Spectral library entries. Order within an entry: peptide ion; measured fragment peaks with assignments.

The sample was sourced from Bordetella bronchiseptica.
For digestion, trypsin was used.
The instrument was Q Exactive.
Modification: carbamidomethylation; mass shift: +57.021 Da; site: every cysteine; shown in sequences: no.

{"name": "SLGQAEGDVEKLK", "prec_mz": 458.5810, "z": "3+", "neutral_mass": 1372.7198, "ions": [[101.072, 4, "imm Q"], [102.055, 10, "imm E"], [104.544, 8], [104.550, 3], [110.072, 3], [112.410, 2], [113.072, 2], [120.081, 8], [128.107, 8], [129.066, 10], [129.103, 24, "y1-H2O"], [130.065, 4], [130.086, 10, "y1-NH3"], [136.075, 3], [141.066, 5], [141.102, 8], [143.118, 5], [147.113, 10, "y1"], [152.034, 6], [155.081, 3], [157.134, 3], [158.092, 3], [159.092, 6], [169.061, 14], [169.097, 5], [170.061, 5], [171.113, 5], [173.092, 7], [173.129, 100, "a2"], [175.119, 12], [183.150, 4], [186.088, 29], [187.109, 3], [189.007, 2], [197.129, 4], [200.140, 3], [201.087, 6], [201.123, 13, "b2"], [204.135, 4], [211.145, 2], [212.102, 3], [219.665, 2], [240.134, 7, "b3-H2O"], [257.125, 5, "int(GQA)"], [258.146, 3, "b3"], [260.197, 5, "y2"], [262.151, 3], [272.122, 3, "int(GDV)"], [294.327, 3], [322.188, 7], [373.135, 3, "int(AEGD)"], [375.239, 3], [386.204, 3, "b4"], [388.292, 5, "y3"], [391.732, 2], [398.855, 2], [418.201, 3], [447.233, 3], [470.299, 3, "int(VEKL)"], [517.336, 6, "y4"], [518.271, 3], [560.310, 4], [571.324, 4], [616.403, 6, "y5"], [635.318, 6], [642.347, 3], [666.337, 4], [674.393, 4], [684.405, 8], [748.404, 4], [788.456, 12, "y7"], [917.493, 3, "y8"], [918.498, 3], [988.528, 9, "y9"]]}
Chance of being right: 99%

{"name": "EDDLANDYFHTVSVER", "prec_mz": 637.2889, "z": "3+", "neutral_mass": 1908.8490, "ions": [[102.055, 37, "a1"], [104.372, 26], [104.378, 23], [109.471, 9], [110.071, 82, "imm H"], [115.086, 13], [120.081, 100, "imm F"], [126.909, 9], [127.231, 8], [129.102, 51], [130.065, 16], [130.086, 17], [130.096, 10], [136.075, 78, "imm Y"], [143.081, 14], [143.118, 23], [143.514, 8], [144.198, 10], [147.112, 27], [155.081, 11], [155.117, 21], [157.133, 81], [159.077, 11], [159.091, 18], [169.133, 12], [173.093, 10], [175.119, 63, "y1"], [181.061, 26], [183.113, 25], [185.128, 82], [186.087, 37], [187.071, 13], [197.127, 17], [199.071, 31], [200.103, 21], [200.139, 15], [201.123, 34], [203.121, 27], [226.117, 11], [227.065, 23, "b2-H2O"], [229.118, 22], [230.075, 10], [244.091, 22], [251.102, 12], [261.159, 10], [271.177, 16], [285.133, 10], [287.134, 11, "y2-NH3"], [299.172, 18, "int(LAN)"], [300.155, 21, "int(DLA)"], [301.112, 25, "int(AND)"], [315.130, 17], [324.079, 13], [342.092, 37, "b3-H2O"], [360.100, 20, "b3"], [386.167, 11], [393.138, 11, "int(NDY)"], [417.467, 11], [417.515, 20], [427.182, 23], [474.082, 9], [490.260, 16, "y4"], [521.910, 10], [563.309, 10], [589.327, 36, "y5"], [614.313, 11], [648.362, 13], [683.824, 16, "y11^2"], [690.379, 50, "y6"], [710.335, 11, "y12-H2O^2"], [741.432, 16], [795.459, 10], [827.432, 41, "y7"], [864.983, 11], [895.506, 16], [896.511, 26], [974.498, 27, "y8"], [1126.621, 17], [1225.685, 14], [1480.314, 12], [1709.073, 13]]}
Chance of being right: 99%